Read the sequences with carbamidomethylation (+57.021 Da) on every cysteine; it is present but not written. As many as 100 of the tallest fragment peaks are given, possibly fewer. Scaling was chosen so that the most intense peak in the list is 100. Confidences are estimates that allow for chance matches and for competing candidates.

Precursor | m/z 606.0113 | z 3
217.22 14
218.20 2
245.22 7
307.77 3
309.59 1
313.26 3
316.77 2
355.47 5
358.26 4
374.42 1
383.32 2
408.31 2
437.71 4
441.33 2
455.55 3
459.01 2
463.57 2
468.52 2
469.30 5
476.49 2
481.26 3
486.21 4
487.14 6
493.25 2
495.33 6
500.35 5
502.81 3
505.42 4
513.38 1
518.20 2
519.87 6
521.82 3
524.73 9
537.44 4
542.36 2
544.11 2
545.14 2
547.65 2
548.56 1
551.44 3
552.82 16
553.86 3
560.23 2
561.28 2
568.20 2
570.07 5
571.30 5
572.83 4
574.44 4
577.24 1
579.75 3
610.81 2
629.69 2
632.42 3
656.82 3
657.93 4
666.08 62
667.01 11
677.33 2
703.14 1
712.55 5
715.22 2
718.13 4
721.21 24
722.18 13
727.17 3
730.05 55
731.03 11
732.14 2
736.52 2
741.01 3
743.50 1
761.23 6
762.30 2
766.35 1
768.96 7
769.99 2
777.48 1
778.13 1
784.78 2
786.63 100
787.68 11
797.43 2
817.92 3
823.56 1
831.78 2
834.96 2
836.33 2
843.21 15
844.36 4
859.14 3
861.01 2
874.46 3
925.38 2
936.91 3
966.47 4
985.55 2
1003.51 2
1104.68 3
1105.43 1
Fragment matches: y4 at 408.31; y5 +S at 495.33; y6 +H at 632.42; y8 +LE at 874.46; y10 +TE at 1104.68; y10^2 at 552.82; y12^2 +IL at 666.08; y13^2 +Q at 730.05; y14^2 +I at 786.63; y14^3 at 524.73; y15^2 +L at 843.21; b2 +ML at 245.22; b3 +I at 358.26; b4 +Q at 486.21; b6 +IL at 712.55; y13-H2O^2 at 721.21; a2 at 217.22
Proposed sequence: MLIQILTELEHSGIGR[+6.0201] (99%)
Elemental formula: C73[13C]6H136N22O24S
Calculated mass: 1815.0020 Da
Precursor error: +5.5 ppm
Bond coverage: 9 of 15
Neutral mass: 1815.012 Da
Residues whose order the peaks leave open: T7-E8, L9-E10, G13-R16

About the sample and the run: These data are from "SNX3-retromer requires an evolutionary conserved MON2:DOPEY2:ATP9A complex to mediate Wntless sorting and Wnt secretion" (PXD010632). Source organism: Homo sapiens. The sample: strain: RPE-1; material: cell lysate; extract: GFP nanotrap immunoprecipitation; silac channels: GFP (light), GFP-SNX3 (medium), GFP-SNX12 (heavy). The digesting enzyme was trypsin. Acquisition details: instrument LTQ Orbitrap Velos, fragmentation CID. Expect fragment mass errors of up to 0.5 m/z.